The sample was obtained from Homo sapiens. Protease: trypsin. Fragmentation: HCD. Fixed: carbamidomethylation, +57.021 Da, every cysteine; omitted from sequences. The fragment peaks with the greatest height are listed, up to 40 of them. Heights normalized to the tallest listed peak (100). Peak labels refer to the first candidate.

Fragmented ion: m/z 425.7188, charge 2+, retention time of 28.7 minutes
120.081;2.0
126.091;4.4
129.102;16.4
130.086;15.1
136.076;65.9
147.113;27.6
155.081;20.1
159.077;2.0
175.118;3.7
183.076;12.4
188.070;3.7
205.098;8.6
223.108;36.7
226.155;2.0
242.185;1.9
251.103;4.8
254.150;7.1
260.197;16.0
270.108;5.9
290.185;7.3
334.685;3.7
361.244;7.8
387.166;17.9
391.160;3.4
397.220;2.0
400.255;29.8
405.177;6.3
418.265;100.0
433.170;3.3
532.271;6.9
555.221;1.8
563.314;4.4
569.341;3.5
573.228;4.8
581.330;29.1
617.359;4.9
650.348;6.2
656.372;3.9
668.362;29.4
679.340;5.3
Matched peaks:
y1 +K 147.113
y2 +I 260.197
y3 +T 361.244
y4 +G 418.265
y5 +Y 581.330
y6 +S 668.362
y6^2 334.685
b2 +[-17.0265]-QA 183.076
b3 +S 270.108
b4 +Y 433.170
y1-H2O 129.102
y1-NH3 130.086
y2-H2O 242.185
y4-H2O 400.255
y5-H2O 563.314
y6-H2O 650.348
b6-H2O 573.228
a2 155.081
a4 405.177
int AS 159.077
int SY-CO 223.108
int SY 251.103
imm Y 136.076
Possible identities:
* [-17.0265]-QASYGTIK, 99%
Molecular formula: C38H59N9O13 | Precursor error: -0.2 ppm